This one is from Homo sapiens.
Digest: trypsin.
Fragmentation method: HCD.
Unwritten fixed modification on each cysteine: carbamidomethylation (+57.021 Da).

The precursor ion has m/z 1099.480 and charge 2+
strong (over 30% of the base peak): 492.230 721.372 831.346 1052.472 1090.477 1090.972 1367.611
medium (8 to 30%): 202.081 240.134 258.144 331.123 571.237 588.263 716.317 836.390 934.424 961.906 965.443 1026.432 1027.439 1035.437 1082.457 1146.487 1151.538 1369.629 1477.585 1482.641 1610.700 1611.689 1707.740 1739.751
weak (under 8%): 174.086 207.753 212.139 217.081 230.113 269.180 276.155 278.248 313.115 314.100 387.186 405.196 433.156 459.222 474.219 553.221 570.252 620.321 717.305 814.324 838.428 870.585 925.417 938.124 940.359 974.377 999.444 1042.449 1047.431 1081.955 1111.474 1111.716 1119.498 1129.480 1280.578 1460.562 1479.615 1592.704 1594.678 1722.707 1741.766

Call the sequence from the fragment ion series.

From precursor m/z 1099.480 and charge 2+, the neutral mass comes to 2196.945 Da.

y series read C-terminus first; origin at water plus a proton (19.018):
y2 276.155: +257.137 = a gap consistent with E + K, or R + T
y3 405.196: +129.041 = E
y4 492.230: +87.034 = S
y5 620.321: +128.091 = K
y6 721.372: +101.051 = T
y7 836.390: +115.018 = D
y8 965.443: +129.053 = E
y9 1052.472: +87.029 = S
y10 1151.538: +99.066 = V
y11 1280.578: +129.040 = E
y12 1367.611: +87.033 = S
y13 1482.641: +115.030 = D
y14 1610.700: +128.059 = Q
y15 1739.751: +129.051 = E
From the final y ion to the whole peptide (MH+): 458.20 = a gap (residues unknown)

With a proton (1.007) as the starting point, the b ladder from the N-terminus reads:
b2 202.081: +201.074 = a gap consistent with N + S
b3 331.123: +129.042 = E
b4 459.222: +128.099 = K
b5 588.263: +129.041 = E
b6 716.317: +128.054 = Q
b7 831.346: +115.029 = D
b9 1047.431: +216.085 = a gap consistent with D + T, or E + S
b10 1146.487: +99.056 = V
b? 1477.585: +331.098 = a gap (residues unknown)

That gives [201.074 Da]EKEQDSEVSEDTKSE[257.137 Da]; these steps do not settle the rest.

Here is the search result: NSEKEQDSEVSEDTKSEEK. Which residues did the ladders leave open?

201.074 Da is NS, whose residues add up to 201.075.
257.137 Da is EK, whose residues add up to 257.138.
Calculated mass 2196.951 Da; observed 2196.945 Da.

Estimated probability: 99%
Fragment matches:
prec-NH3²⁺	1090.97
b7	831.35
y9	1052.47
y6	721.37
y4	492.23
y12	1367.61
prec-H2O²⁺	1090.48
b5	588.26
y10	1151.54
y16²⁺	934.42
b13	1477.59
y15	1739.75
b3	331.12
b10	1146.49
b18²⁺	1026.43
y13	1482.64
b6	716.32
y14	1610.70
y7	836.39
y2-H2O	258.14
y9-NH3	1035.44
y8	965.44
b17²⁺	961.91
b2	202.08
b5-NH3	571.24
y5	620.32
b3-H2O	313.12
b9	1047.43
y11	1280.58
y2	276.16
b4	459.22
y3	405.20
y3-H2O	387.19
y15-NH3	1722.71
y16-H2O²⁺	925.42
y18²⁺	1042.45
b7-NH3	814.32
b5-H2O	570.25
int. SE	217.08
y14-H2O	1592.70
b13-NH3	1460.56
int. SEDT	433.16
y4-H2O	474.22
b3-NH3	314.10
a2	174.09